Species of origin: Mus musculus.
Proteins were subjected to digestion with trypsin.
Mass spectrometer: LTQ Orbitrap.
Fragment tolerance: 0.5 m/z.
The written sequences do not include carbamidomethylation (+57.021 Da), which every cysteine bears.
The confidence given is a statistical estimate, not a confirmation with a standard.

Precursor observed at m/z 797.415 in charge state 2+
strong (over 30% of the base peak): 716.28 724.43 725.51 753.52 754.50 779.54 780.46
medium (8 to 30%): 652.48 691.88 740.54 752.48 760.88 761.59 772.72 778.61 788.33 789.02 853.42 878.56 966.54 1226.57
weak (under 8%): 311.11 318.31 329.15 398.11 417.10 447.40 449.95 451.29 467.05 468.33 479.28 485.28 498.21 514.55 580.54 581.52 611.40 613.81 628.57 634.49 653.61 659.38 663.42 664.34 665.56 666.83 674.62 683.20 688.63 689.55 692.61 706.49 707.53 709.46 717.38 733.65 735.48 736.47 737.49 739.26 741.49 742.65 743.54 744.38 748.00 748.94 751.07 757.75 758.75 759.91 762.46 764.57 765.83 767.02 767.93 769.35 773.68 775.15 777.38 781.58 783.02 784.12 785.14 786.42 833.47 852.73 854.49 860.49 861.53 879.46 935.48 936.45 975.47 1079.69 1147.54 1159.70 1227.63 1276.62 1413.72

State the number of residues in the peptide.
Length: 14 residues.

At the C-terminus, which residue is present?
Arginine, symbol R.

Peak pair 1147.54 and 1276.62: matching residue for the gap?
The spacing of 129.08 matches glutamate (E), whose residue mass is 129.04.

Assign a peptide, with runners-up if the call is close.
NPGVFLIHGPDEHR[Label:13C(6)] (near certain)

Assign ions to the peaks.
318.31 = y(2) +HR[Label:13C(6)] | 447.40 = y(3) +E | 659.38 = y(5) +PD | 716.28 = y(6) +G | 853.42 = y(7) +H | 966.54 = y(8) +I | 1079.69 = y(9) +L | 1226.57 = y(10) +F | 691.88 = y(12)^2+ +GV | 740.54 = y(13)^2+ +P | 878.56 = b(8) | 935.48 = b(9) +G | 1147.54 = b(11) +PD | 1276.62 = b(12) +E | 1413.72 = b(13) +H | 498.21 = b(5)-17 | 611.40 = b(6)-17 | 724.43 = b(7)-17 | 861.53 = b(8)-17 | 788.33 = parent-18^2+ | 717.38 = y(6) M+1 | 854.49 = y(7) M+1 | 879.46 = b(8) M+1 | 936.45 = b(9) M+1 | 1227.63 = y(10) M+1